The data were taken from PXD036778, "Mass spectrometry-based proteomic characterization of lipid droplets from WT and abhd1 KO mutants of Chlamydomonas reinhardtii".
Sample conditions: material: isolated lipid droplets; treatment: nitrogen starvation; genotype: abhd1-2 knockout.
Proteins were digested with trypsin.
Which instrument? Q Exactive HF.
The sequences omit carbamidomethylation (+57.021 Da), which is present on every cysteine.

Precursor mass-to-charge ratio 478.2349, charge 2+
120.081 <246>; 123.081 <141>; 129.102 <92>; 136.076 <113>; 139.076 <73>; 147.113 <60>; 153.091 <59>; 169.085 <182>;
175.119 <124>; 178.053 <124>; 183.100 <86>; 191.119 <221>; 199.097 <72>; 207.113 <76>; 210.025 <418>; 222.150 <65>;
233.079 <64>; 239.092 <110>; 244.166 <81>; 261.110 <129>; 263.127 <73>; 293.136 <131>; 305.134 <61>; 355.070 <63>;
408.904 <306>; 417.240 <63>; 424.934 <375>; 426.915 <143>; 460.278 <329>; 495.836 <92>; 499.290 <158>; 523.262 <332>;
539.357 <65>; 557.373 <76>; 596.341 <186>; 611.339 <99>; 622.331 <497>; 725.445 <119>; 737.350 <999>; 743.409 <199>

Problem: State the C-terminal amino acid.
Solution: Residue: arginine (R).

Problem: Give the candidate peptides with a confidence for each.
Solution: AFDVSFNR, probability 98%

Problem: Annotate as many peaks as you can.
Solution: Imm-F 120.081, y1 175.119, a2 191.119, y4 523.262, y5 622.331, y6 737.350

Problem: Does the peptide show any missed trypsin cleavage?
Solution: No site was missed.

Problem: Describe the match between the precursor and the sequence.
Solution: By calculation the m/z is 478.2352, which means an error of -0.7 ppm.